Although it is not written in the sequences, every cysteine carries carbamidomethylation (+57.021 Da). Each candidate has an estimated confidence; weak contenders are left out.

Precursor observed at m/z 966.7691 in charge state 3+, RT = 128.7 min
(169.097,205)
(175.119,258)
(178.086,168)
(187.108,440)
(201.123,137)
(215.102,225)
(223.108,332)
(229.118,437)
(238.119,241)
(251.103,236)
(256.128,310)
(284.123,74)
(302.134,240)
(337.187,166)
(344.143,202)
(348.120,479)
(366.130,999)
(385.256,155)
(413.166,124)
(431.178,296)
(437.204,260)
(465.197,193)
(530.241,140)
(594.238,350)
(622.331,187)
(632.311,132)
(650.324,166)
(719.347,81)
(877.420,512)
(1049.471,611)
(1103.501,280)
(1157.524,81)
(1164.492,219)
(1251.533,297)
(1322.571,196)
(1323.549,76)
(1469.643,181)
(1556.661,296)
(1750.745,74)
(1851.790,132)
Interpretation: YSDVEVPASVTGHSFASDGDSGTCSPLR 99%
Elemental formula: C121H184N34O47S | Calculated monoisotopic mass: 2897.2774 Da | Share of listed intensity explained: 88% | Order not shown by the fragments: Y1-S2, P7-V10, G12-H13, G19-D20, S21-T23, C24-S25, P26-L27
Peaks accounted for: 169.10: PA internal; 175.12: y1; 187.11: SV internal; 201.12: VT internal; 215.10: DV internal; 223.11: a2; 229.12: VE internal; 238.12: PAS-H2O internal; 251.10: b2; 256.13: PAS internal; 284.12: SDV-H2O internal; 302.13: SDV internal; 344.14: DVE internal; 348.12: b3-H2O; 366.13: b3; 385.26: y3; 431.18: SDVE internal; 437.20: a4; 465.20: b4; 594.24: b5; 632.31: y5; 877.42: y8; 1049.47: y10; 1103.50: y22^2; 1164.49: y11; 1251.53: y12; 1322.57: y13; 1469.64: y14; 1556.66: y15; 1750.75: y17; 1851.79: y18

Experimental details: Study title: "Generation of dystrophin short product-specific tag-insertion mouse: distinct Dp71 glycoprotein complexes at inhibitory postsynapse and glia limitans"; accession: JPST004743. The biological material was derived from Mus musculus. Proteins were cut into peptides with trypsin. Instrument: Q Exactive; fragmentation: HCD.